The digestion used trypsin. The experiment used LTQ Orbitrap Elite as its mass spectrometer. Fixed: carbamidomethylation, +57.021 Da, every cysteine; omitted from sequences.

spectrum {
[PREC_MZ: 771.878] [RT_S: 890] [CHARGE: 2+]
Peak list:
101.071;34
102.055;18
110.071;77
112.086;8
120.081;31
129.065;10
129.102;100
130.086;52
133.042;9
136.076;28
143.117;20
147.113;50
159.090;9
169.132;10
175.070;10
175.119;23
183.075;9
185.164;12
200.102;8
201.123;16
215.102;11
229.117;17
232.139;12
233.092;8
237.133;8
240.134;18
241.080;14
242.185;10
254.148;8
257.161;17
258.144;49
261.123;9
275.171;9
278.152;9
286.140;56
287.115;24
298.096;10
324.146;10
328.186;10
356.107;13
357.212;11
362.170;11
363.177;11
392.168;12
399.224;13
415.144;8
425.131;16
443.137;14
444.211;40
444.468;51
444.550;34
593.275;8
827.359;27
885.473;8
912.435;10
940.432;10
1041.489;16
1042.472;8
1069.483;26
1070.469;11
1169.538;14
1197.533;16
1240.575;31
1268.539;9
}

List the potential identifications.
(pyro)-QEDSIDRIEQAQK
Probability correct: 99%

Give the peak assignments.
ion	m/z
immonium Q	101.071
immonium E	102.055
immonium R-NH3	112.086
y1-H2O	129.102
y1-NH3	130.086
y1	147.113
b2	241.080
y2-H2O	257.161
y2-NH3	258.144
y2	275.171
b3	356.107
a4	415.144
b4-H2O	425.131
b4	443.137
b7	827.359
a8	912.435
b8	940.432
b9	1069.483
a10	1169.538
b10	1197.533